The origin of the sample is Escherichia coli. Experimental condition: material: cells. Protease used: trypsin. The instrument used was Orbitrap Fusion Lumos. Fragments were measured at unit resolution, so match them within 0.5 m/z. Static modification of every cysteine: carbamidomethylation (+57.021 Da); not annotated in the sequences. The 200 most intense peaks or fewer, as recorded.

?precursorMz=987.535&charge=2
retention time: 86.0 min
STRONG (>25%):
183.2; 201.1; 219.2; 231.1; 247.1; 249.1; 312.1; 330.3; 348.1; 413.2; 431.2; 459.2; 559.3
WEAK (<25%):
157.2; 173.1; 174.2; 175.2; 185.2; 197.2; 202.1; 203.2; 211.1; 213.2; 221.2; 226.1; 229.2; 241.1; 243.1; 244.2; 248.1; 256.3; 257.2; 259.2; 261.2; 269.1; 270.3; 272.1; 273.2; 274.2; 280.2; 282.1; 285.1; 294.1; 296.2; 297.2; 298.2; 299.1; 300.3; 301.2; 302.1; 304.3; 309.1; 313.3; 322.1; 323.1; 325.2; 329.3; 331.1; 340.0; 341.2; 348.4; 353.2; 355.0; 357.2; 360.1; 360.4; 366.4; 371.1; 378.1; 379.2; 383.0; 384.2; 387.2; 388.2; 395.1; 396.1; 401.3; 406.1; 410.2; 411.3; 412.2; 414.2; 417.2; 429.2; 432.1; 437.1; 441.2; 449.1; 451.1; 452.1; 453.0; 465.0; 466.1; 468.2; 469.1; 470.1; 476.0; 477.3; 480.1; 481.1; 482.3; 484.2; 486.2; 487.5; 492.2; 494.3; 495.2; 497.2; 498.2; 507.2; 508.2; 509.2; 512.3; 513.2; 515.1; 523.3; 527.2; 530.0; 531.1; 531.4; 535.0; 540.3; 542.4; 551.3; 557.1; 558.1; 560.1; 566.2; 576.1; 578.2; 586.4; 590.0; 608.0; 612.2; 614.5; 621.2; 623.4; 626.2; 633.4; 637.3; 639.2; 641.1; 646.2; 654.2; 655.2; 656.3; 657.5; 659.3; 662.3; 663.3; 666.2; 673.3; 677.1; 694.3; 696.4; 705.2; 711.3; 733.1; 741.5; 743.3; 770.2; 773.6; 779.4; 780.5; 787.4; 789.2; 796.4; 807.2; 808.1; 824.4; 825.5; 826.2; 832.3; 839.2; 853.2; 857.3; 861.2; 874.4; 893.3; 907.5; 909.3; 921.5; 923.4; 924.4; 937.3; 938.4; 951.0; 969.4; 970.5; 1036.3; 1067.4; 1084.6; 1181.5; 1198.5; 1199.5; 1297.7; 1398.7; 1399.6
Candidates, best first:
1) VFTEVTVGGPLSNNKGINK [very high]
Modifications: none
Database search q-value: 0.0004
From protein: Pyruvate kinase II (pykA, P21599)
Species: Escherichia coli
Measured neutral mass: 1973.055 Da
Fragment matches: 261.2 [y2], 431.2 [y4], 559.3 [y5], 673.3 [y6], 787.4 [y7], 874.4 [y8], 1084.6 [y10], 1297.7 [y13], 1398.7 [y14], 247.1 [b2], 348.1 [b3], 477.3 [b4], 243.1 [y2-H2O], 413.2 [y4-H2O], 656.3 [y6-NH3], 970.5 [y9-NH3], 229.2 [b2-H2O], 330.3 [b3-H2O], 459.2 [b4-H2O], 659.3 [b6-H2O], 219.2 [a2], 432.1 [y4 13C], 560.1 [y5 13C], 1399.6 [y14 13C]